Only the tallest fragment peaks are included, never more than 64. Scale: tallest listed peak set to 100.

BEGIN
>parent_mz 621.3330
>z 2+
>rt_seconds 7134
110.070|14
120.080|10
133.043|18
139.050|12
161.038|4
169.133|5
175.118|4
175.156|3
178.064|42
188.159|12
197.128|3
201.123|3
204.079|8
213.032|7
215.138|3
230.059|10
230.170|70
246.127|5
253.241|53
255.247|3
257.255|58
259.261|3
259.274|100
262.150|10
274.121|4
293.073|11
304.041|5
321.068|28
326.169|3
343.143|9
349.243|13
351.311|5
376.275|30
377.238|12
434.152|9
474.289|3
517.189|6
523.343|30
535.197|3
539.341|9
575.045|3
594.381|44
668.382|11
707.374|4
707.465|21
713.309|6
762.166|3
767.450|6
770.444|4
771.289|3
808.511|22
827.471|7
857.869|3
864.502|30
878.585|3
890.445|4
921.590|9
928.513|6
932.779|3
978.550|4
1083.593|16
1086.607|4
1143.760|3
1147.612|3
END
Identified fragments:
y1 376.275
y2 523.343
y3 594.381
y4 707.465
y5 808.511
y6 921.590
b2 321.068
b3 434.152
b4 535.197
b4-18 517.189
a1 133.043
a2 293.073
F immonium 120.080
tag ion 230.170
Proposed peptide: C[Carbamidomethyl]C[Carbamidomethyl]LTIAFK[TMT6plex] (high, 99%)
Modified residues: carbamidomethylation on C1, carbamidomethylation on C2 and a TMT 6/10/11-plex tag on K8; Theoretical neutral mass: 1240.6511 Da; Precursor mass error: +0.3 ppm; Bond coverage: 6 of 7; Source protein: Actin-interacting protein 1 (MGAL_10B076930, A0A8B6HDB4); Residues: 149-156; Precursor neutral mass: 1240.651 Da; Order not fixed by the main ion series: none

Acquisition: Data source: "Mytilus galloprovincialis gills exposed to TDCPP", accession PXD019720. Taxon: Mytilus galloprovincialis. Gill proteins extracted in urea/thiourea/CHAPS, pooled (4 gills), acetone-precipitated, reduced, alkylated, trypsin-digested, TMT6plex-labelled, high-pH reversed-phase fractionated (8 fractions); nanoLC-MS/MS on an LTQ Orbitrap Elite. Protease used: trypsin. Spectra were acquired on LTQ Orbitrap Elite.